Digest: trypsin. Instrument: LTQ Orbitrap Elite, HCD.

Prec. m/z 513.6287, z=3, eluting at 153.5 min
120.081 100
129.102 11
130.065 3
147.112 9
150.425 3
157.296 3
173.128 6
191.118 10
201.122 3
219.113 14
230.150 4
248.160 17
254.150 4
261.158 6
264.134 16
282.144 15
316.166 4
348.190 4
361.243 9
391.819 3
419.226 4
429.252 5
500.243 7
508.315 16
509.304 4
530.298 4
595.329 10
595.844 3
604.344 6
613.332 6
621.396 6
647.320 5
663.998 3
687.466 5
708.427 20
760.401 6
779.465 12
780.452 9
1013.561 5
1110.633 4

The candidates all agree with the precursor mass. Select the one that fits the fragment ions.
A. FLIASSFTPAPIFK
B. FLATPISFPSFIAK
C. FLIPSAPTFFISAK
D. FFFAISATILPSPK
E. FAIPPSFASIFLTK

Answer: E
How many b and y ions does each candidate match? 2 for A, 4 for B, 2 for C, 1 for D and 13 for E.

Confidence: 90%
Marked peaks: {"y1": 147.11, "y2": 248.16, "y3": 361.24, "y4": 508.32, "y5": 621.40, "y6": 708.43, "y7": 779.47, "y9": 1013.56, "y11++": 604.34, "b2": 219.11, "b4": 429.25, "b6": 613.33, "b7": 760.40, "y1-H2O": 129.10, "y2-H2O": 230.15, "b6-H2O": 595.33, "a2": 191.12, "int. SI-CO": 173.13, "int. SI": 201.12, "int. IF": 261.16, "int. PPS-H2O": 264.13, "int. PPS": 282.14, "int. SIF": 348.19, "int. FASI": 419.23, "immonium F": 120.08}